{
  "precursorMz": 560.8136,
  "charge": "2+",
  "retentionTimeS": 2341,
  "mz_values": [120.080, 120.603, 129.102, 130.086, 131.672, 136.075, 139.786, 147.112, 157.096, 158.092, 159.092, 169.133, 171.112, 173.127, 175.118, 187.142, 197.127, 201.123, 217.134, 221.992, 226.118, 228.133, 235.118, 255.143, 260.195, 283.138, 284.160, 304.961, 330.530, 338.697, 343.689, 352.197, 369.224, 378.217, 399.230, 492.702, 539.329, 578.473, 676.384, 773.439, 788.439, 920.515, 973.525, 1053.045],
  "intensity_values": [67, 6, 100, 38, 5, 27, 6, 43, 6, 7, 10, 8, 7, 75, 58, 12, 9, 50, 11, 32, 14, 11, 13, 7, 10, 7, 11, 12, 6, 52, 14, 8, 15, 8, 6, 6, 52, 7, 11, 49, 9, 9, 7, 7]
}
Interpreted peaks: y1 +R 175.118, y3 +PP 369.224, y5 +GL 539.329, y6 +H 676.384, y6²⁺ 338.697, y7 +P 773.439, y8 +F 920.515, b2 +TV 201.123, y1-NH3 158.092, y2-NH3 255.143, y3-NH3 352.197, a2 173.127, GL internal 171.112, PH internal 235.118, Imm-F 120.080
Call: TVFPHGLPPR (confident, 99%)
Modified residues: none | Elemental formula: C53H81N15O12 | Monoisotopic mass: 1119.6189 Da | Protein's organism: Mus musculus | Precursor neutral mass: 1119.613 Da

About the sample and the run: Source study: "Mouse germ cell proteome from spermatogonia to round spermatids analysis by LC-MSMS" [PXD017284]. Species: Mus musculus. Sample conditions: material: male germ cells; fraction: fraction 5. The protease here was trypsin. For these measurements the instrument was Q Exactive HF and fragmentation was done by HCD.